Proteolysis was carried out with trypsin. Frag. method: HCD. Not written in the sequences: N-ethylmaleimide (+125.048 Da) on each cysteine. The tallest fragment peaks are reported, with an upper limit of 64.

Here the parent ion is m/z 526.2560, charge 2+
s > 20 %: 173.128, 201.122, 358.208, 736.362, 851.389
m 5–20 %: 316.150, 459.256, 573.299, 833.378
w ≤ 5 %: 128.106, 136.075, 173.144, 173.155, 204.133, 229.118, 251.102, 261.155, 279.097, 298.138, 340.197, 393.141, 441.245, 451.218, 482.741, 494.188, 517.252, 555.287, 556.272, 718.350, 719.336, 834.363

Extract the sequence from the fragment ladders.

The neutral mass is 1050.497 Da for the 2+ precursor at m/z 526.2560.

Series: y; read from: C-terminus; start: water plus a proton (19.018):
y2 204.133: +185.115 = a gap consistent with G + K
y3 261.155: +57.022 = G
y4 358.208: +97.053 = P
y5 459.256: +101.048 = T
y6 573.299: +114.043 = N
y7 736.362: +163.063 = Y
y8 851.389: +115.027 = D
Difference between MH+ and the last y ion: 200.12 = a gap consistent with L/I + S, or T + V

The b-ion series, read from the N-terminus, with a start of 1.007 (one proton):
b2 201.122: +200.115 = a gap consistent with L/I + S, or T + V
b3 316.150: +115.028 = D

So far the sequence reads [gap 200.115]DYNTPG[gap 185.115], with masses in place of the unread parts.

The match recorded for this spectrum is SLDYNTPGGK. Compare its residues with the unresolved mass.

200.115: SL, 200.116 by calculation
185.115: GK, 185.116 by calculation
Its calculated mass is 1050.498 Da, and the precursor gives 1050.497.

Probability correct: 99%
Assigned peaks:
| m/z | ion |
|---|---|
| 204.133 | y2 |
| 261.155 | y3 |
| 358.208 | y4 |
| 459.256 | y5 |
| 573.299 | y6 |
| 736.362 | y7 |
| 851.389 | y8 |
| 482.741 | y9(2+) |
| 201.122 | b2 |
| 316.150 | b3 |
| 340.197 | y4-18 |
| 441.245 | y5-18 |
| 555.287 | y6-18 |
| 556.272 | y6-17 |
| 718.350 | y7-18 |
| 719.336 | y7-17 |
| 833.378 | y8-18 |
| 834.363 | y8-17 |
| 298.138 | b3-18 |
| 173.128 | a2 |
| 517.252 | p-18(2+) |
| 229.118 | internal-LD |
| 251.102 | internal-DY-28 |
| 279.097 | internal-DY |
| 393.141 | internal-DYN |
| 494.188 | internal-DYNT |
| 136.075 | immonium Y |